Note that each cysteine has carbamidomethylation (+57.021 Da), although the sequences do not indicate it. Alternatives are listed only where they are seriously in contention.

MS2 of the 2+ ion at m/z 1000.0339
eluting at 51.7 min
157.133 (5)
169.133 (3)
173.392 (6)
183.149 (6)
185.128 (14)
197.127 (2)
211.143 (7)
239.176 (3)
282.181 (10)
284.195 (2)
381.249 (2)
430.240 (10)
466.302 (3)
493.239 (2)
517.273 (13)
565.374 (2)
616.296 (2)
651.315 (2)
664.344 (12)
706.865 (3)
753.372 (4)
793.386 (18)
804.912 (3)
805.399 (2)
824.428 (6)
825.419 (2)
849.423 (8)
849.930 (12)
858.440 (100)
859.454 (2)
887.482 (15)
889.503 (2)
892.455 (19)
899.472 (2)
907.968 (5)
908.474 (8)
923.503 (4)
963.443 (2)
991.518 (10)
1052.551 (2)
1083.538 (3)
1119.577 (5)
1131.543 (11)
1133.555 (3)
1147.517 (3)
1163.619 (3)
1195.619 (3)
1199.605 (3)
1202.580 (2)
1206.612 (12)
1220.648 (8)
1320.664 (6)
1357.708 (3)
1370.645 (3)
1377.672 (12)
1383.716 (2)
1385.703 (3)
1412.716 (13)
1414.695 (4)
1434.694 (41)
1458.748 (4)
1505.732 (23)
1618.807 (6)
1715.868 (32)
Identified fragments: 430.24 [y4], 517.27 [y5 +S], 664.34 [y6 +F], 793.39 [y7 +E], 892.46 [y8 +V], 991.52 [y9 +V], 1119.58 [y10 +Q], 1206.61 [y11 +S], 1320.66 [y12 +N], 1377.67 [y13 +G], 1434.69 [y14 +G], 1505.73 [y15 +A], 753.37 [y15^2+], 1618.81 [y16 +L], 1715.87 [y17 +P], 858.44 [y17^2+], 907.97 [y18^2+ +V], 185.13 [b2 +AL], 284.20 [b3 +V], 381.25 [b4 +P], 565.37 [b6 +LA], 849.42 [y17-H2O^2+], 849.93 [y17-NH3^2+], 157.13 [a2], 169.13 [internal VP-CO], 183.15 [internal PL-CO], 197.13 [internal VP], 211.14 [internal PL], 282.18 [internal PLA], 908.47 [y18^2+ isotope]
Ranking:
  ALVPLAGGNSQVVEFSPTGR (firm, 99%)
Mods: none | Chemical formula: C88H143N25O28 | Precursor error: -0.1 ppm | Bond coverage: 15 of 19 | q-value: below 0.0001 | From protein: Lipoprotein LpqB (FEAC_19450, A0A0D8FST7) | Protein positions: 303-322 | Species: Ferrimicrobium acidiphilum | Neutral mass: 1998.053 Da | Peptide ends: one end was not made by the enzyme

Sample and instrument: The biological material was derived from Ferrimicrobium acidiphilum DSM 19497. Sample details: run type: fraction series; strain: DSM 19497; material: cells; fraction: basic reverse phase fraction 12. For digestion, trypsin was used. The instrument was Orbitrap Fusion, and the fragmentation method was HCD.